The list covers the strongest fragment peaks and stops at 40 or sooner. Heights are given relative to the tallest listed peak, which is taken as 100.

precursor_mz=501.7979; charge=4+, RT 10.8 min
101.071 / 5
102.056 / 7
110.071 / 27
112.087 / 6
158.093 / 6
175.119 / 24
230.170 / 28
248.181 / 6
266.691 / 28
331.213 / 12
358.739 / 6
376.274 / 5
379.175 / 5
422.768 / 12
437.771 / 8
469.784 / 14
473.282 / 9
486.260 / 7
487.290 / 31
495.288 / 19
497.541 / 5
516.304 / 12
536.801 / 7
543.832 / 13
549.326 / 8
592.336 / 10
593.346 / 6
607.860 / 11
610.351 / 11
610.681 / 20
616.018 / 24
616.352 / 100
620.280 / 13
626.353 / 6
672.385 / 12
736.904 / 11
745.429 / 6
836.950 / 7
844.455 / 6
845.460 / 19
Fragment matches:
175.119,y1
266.691,y2^2+
331.213,y3^2+
516.304,y6^2+
549.326,y9^3+
358.739,b2^2+
422.768,b3^2+
487.290,b4^2+
543.832,b5^2+
607.860,b6^2+
672.385,b7^2+
736.904,b8^2+
158.093,y1-NH3
497.541,precursor-NH3^4+
616.352,internal EEK[TMT6plex]
101.071,Q immonium
102.056,E immonium
112.087,R-NH3 immonium
230.170,intact tag
Best match: [TMT6plex]-EK[TMT6plex]QELQEEK[TMT6plex]R, 99%
PTMs: a TMT 6/10/11-plex tag on the N-terminus, a TMT 6/10/11-plex tag on K2 and a TMT 6/10/11-plex tag on K9; Formula: C78[13C]12H153N20[15N]3O27; Precursor mass error: +0.3 ppm; Intensity explained: 59%; Bond coverage: 9 of 9; From protein: Nucleoprotein TPR (TPR, A0A8V0ZIK0); Position in protein: 1103-1112; Taxon: Gallus gallus; Measured neutral mass: 2003.162 Da

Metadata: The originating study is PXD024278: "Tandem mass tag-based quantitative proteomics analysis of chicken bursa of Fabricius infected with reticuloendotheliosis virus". Sample organism: Gallus gallus. The study examines how reticuloendotheliosis virus infection changes the proteome of the chicken bursa of Fabricius over time. Uninfected control chickens were compared with chickens 7, 14, 21 and 28 days after intraperitoneal infection, three chickens per group, using TMT labelling with all groups pooled in each multiplexed set. Conditions of this sample: strain: specific-pathogen-free chicken; material: bursa of Fabricius; fraction: 5. Protease: trypsin. The instrument was Q Exactive Plus, and the fragmentation method was HCD.